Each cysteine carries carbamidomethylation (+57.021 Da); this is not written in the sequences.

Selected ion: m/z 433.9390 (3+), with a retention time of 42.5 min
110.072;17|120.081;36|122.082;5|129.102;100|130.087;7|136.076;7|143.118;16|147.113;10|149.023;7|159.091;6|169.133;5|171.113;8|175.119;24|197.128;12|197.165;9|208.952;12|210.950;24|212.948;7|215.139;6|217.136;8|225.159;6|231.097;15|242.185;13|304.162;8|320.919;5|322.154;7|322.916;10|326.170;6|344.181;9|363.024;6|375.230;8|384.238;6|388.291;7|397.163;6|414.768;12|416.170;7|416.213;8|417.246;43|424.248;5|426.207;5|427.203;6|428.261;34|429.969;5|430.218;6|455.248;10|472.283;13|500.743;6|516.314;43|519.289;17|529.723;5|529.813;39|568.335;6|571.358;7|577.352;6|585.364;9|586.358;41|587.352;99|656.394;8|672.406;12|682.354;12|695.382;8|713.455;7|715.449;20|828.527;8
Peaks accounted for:
  175.119 y1+
  304.162 y2+
  417.246 y3+
  516.314 y4+
  587.352 y5+
  715.449 y6+
  828.527 y7+
  414.768 y7++
  529.813 y9++
  586.358 y10++
  242.185 b2+
  472.283 b4+
  585.364 b5+
  713.455 b6+
  577.352 y10-H2O++
  225.159 b2-NH3+
  455.248 b4-NH3+
  568.335 b5-NH3+
  384.238 b7-NH3++
  428.261 p-NH3+++
  143.118 internal AV-CO
  171.113 internal AV
  197.128 internal LT-H2O
  215.139 internal LT
  231.097 internal TE
  326.170 internal LTE-H2O
  344.181 internal LTE
Candidate: KLTELKAVLER
Posterior probability: 99%
Next best: none found
Formula: C58H106N16O17 | Mass error: +2.3 ppm | Source protein: Inositol hexakisphosphate kinase 2 (IP6K2, Q9UHH9) | Protein positions: 310-320 | Species: Homo sapiens | Measured neutral mass: 1298.795 Da

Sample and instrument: The sample material stems from Homo sapiens. Digestion: trypsin. These are HCD spectra.